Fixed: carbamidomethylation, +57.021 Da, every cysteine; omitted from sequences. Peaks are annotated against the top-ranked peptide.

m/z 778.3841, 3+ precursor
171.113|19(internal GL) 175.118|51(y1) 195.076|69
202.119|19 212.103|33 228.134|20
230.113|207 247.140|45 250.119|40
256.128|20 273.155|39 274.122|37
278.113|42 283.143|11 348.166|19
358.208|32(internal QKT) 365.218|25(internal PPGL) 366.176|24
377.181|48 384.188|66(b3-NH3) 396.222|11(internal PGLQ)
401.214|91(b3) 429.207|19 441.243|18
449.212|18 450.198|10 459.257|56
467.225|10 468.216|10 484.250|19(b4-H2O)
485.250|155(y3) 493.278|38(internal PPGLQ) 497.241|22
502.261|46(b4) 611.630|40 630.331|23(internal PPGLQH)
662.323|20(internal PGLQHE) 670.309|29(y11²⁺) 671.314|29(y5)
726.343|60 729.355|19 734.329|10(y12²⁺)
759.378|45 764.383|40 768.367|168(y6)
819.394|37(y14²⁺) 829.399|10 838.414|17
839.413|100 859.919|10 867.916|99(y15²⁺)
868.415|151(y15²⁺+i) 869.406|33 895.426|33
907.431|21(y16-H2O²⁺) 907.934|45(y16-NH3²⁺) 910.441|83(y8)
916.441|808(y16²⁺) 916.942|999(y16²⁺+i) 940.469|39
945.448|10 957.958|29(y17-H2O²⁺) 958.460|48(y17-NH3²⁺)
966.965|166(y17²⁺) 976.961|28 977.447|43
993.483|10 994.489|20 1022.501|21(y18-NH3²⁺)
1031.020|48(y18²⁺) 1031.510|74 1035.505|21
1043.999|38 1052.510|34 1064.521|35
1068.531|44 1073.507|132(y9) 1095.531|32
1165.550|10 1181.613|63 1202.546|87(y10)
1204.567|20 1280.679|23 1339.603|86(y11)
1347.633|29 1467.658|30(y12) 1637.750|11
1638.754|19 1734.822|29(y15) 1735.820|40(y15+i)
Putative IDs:
1. (+43.01)-TQKTPPGLQHEYAAPADYFR | 65%
2. TQK(+43.01)TPPGLQHEYAAPADYFR | 30%
Protein: Nucleoporin p58/p45 (NUP58, Q9BVL2) | Protein positions: 328-347 | Organism: Homo sapiens | Neutral mass: 2332.130 Da

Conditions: The biological source of the sample is Homo sapiens. Conditions of this sample: strain: LoVo. Protein digestion was performed with trypsin. Fragmentation technique: HCD.